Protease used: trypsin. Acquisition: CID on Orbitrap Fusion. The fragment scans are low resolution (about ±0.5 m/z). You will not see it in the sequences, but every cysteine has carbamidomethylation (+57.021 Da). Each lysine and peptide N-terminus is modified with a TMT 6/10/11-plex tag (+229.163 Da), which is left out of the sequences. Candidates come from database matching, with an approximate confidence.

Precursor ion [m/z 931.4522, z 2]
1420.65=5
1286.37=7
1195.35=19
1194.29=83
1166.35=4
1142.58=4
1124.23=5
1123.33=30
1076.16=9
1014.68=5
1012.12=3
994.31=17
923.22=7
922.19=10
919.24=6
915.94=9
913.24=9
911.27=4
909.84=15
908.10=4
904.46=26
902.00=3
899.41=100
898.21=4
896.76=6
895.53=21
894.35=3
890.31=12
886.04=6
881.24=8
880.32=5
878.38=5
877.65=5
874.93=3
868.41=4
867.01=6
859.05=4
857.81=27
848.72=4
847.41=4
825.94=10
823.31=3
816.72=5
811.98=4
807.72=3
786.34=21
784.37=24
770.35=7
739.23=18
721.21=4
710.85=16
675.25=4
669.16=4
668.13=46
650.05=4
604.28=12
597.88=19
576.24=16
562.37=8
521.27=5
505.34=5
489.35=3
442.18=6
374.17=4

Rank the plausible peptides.
#1 QFAPIHAEAPEFM[Oxidation]E, firm, 99%

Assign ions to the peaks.
y3	442.18
b8²⁺	562.37
b3	576.24
b9²⁺	597.88
y5-H2O	650.05
y5	668.13
y5 isotope	669.16
b11²⁺	710.85
y6-H2O	721.21
y6	739.23
b12²⁺	784.37
b5	786.34
b13²⁺	857.81
a6	895.53
p-H2O²⁺	922.19
b7	994.31
y9	1076.16
b8	1123.33
b8 isotope	1124.23
b9	1194.29
b9 isotope	1195.35
y11	1286.37
b11	1420.65

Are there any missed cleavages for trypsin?
No site was missed.

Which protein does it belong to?
ATP synthase F(1) complex subunit beta, mitochondrial (ATP5F1B, P06576), residues 162 to 175.